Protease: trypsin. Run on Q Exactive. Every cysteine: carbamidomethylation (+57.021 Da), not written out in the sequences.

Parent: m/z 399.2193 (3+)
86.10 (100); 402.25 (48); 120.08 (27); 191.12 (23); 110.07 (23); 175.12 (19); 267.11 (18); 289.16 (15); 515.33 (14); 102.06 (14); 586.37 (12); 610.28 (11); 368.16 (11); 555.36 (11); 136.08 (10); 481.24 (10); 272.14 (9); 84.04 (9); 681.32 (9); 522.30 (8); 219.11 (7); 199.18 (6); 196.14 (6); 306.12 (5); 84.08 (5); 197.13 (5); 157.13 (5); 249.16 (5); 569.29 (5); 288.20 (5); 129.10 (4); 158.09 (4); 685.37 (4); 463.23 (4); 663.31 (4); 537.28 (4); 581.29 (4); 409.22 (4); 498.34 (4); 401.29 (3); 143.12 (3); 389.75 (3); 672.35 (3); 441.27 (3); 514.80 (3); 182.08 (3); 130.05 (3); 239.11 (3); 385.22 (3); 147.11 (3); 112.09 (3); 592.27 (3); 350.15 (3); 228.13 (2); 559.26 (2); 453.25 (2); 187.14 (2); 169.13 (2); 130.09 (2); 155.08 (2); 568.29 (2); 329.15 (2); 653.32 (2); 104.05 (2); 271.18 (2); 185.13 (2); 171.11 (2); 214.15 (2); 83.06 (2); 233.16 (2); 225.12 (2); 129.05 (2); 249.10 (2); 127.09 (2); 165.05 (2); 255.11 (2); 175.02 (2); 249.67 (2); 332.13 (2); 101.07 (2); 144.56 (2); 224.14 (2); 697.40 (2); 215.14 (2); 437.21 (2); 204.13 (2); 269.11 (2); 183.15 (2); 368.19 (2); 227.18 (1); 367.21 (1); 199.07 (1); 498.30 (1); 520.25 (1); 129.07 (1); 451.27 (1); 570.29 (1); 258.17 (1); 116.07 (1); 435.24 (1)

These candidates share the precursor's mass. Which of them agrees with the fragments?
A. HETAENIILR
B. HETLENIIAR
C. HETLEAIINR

(C)
How many b and y ions does each candidate match? 5 for A, 6 for B and 11 for C.

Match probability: 99%
Interpreted peaks: imm. L/I = 86.10, y3 = 402.25, imm. H = 110.07, y1 = 175.12, b2 = 267.11, y2 = 289.16, y4 = 515.33, imm. E = 102.06, y5 = 586.37, b5 = 610.28, b3 = 368.16, b4 = 481.24, y2-NH3 = 272.14, imm. E-H2O = 84.04, b6 = 681.32, internal II-CO = 199.18, internal TL-H2O = 197.13, internal AI-CO = 157.13, y1-NH3 = 158.09, b4-H2O = 463.23, b6-H2O = 663.31, a2 = 239.11, y3-NH3 = 385.22, imm. R-NH3 = 112.09, b5-H2O = 592.27, b3-H2O = 350.15, internal IN = 228.13, a4 = 453.25, internal TL-CO = 187.14, a6 = 653.32, internal AI = 185.13, b2-H2O = 249.10, y6-H2O = 697.40, internal TL = 215.14, internal II = 227.18, y4-NH3 = 498.30, y4^2+ = 258.17